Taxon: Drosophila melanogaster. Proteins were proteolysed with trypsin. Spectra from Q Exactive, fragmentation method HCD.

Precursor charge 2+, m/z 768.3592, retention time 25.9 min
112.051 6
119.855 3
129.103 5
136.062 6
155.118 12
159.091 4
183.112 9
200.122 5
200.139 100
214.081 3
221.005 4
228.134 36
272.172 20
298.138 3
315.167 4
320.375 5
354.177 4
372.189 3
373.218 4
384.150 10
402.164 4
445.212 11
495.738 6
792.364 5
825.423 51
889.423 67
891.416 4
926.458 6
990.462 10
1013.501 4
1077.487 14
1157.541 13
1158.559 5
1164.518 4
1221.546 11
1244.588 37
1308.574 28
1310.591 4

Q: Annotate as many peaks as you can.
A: y2 +PR 272.172, y3 +T 373.218, y7 792.364, y8 +P 889.423, y8^2 445.212, y9 +T 990.462, y9^2 495.738, y10 +S 1077.487, y11 +S 1164.518, y12 +G 1221.546, y13 +S 1308.574, b2 +NI 228.134, b3 +S 315.167, b4 +G 372.189, y8-CH4SO 825.423, y10-CH4SO 1013.501, y13-CH4SO 1244.588, b3-NH3 298.138, b4-H2O 354.177, a2 200.139

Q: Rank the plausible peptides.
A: NISGSSTPSGM(+15.99)QTPR
Confidence: confident, 99%

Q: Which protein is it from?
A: Short stop, isoform H (shot, A1Z9J3), residues 8761 to 8775.

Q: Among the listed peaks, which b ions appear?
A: b2, b3 and b4.

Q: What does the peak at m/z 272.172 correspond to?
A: The ion at m/z 272.172 is y2, corresponding to the last 2 residues (PR), charge 1+.

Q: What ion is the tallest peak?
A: Peak m/z 200.139 -> a2: the first 2 residues (NI), charge 1+, minus CO.